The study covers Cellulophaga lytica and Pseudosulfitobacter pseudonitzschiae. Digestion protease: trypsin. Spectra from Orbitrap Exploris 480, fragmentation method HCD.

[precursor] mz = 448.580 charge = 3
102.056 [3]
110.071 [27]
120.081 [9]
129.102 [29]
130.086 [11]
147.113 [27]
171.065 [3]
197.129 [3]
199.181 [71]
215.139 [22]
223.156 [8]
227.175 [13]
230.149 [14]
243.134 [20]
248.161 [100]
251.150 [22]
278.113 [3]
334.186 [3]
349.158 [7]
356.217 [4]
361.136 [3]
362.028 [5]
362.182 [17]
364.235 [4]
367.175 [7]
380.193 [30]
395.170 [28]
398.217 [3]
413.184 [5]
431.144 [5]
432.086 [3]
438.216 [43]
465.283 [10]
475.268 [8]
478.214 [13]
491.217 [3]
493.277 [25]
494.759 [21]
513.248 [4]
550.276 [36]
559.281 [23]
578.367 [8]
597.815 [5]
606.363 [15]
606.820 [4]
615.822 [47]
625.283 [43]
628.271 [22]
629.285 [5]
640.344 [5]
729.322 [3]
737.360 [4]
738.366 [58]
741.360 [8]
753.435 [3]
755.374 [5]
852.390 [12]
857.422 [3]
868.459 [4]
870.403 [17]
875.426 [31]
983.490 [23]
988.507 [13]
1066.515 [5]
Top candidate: LLELHLFDDTK [firm]
Molecular formula: C62H98N14O19
Calculated mass: 1342.7133 Da
Intensity explained: 79%
From protein: Saccharopine dehydrogenase (NADP(+), L-lysine-forming) (Celly_0913, F0RDJ7)
Protein positions: 318-328
Neutral mass: 1342.718 Da
What each peak is:
102.056 [3] imm. E
110.071 [27] imm. H
120.081 [9] imm. F
129.102 [29] y(1)-18
130.086 [11] y(1)-17
147.113 [27] y(1)
171.065 [3] n/a
197.129 [3] n/a
199.181 [71] a(2)
215.139 [22] internal-LE-28
223.156 [8] internal-LH-28
227.175 [13] b(2)
230.149 [14] y(2)-18
243.134 [20] internal-LE
248.161 [100] y(2)
251.150 [22] internal-LH
278.113 [3] n/a
334.186 [3] n/a
349.158 [7] n/a
356.217 [4] b(3)
361.136 [3] n/a
362.028 [5] n/a
362.182 [17] internal-ELH-18
364.235 [4] internal-LHL
367.175 [7] n/a
380.193 [30] internal-ELH
395.170 [28] n/a
398.217 [3] internal-HLF
413.184 [5] n/a
431.144 [5] n/a
432.086 [3] n/a
438.216 [43] y(7)^2
465.283 [10] n/a
475.268 [8] n/a
478.214 [13] y(4)
491.217 [3] internal-LFDD
493.277 [25] internal-LELH
494.759 [21] y(8)^2
513.248 [4] internal-HLFD
550.276 [36] y(9)-18^2
559.281 [23] y(9)^2
578.367 [8] a(5)
597.815 [5] n/a
606.363 [15] b(5)
606.820 [4] y(10)-18^2
615.822 [47] y(10)^2
625.283 [43] y(5)
628.271 [22] n/a
629.285 [5] n/a
640.344 [5] n/a
729.322 [3] n/a
737.360 [4] n/a
738.366 [58] y(6)
741.360 [8] n/a
753.435 [3] n/a
755.374 [5] n/a
852.390 [12] n/a
857.422 [3] y(7)-18
868.459 [4] n/a
870.403 [17] n/a
875.426 [31] y(7)
983.490 [23] n/a
988.507 [13] y(8)
1066.515 [5] n/a